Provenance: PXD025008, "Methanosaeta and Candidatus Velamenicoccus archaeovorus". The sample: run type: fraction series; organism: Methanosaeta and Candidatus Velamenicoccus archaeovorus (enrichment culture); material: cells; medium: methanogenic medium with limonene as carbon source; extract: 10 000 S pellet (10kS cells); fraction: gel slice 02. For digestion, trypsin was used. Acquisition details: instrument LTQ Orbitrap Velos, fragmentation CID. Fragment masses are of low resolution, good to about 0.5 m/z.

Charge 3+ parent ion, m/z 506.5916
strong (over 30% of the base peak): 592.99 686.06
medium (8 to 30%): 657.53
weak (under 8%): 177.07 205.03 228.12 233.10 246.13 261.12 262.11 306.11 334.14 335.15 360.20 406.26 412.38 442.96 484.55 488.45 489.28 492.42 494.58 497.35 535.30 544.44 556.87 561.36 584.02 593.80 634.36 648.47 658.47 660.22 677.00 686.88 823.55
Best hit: FGEPRPAEVETGTK (confidence 99%)
Mods: none; Chemical formula: C66H104N18O23; Bond coverage: 6 of 13; Residues the ladder does not order: P4-E8, T11-K14
Annotated peaks: 205.03 [b2+], 334.14 [b3+], 406.26 [y4+], 442.96 [b8++], 535.30 [y5+], 592.99 [y11++], 634.36 [y6+], 648.47 [y12-H2O++], 657.53 [y12++], 677.00 [y13-H2O++], 686.06 [y13++]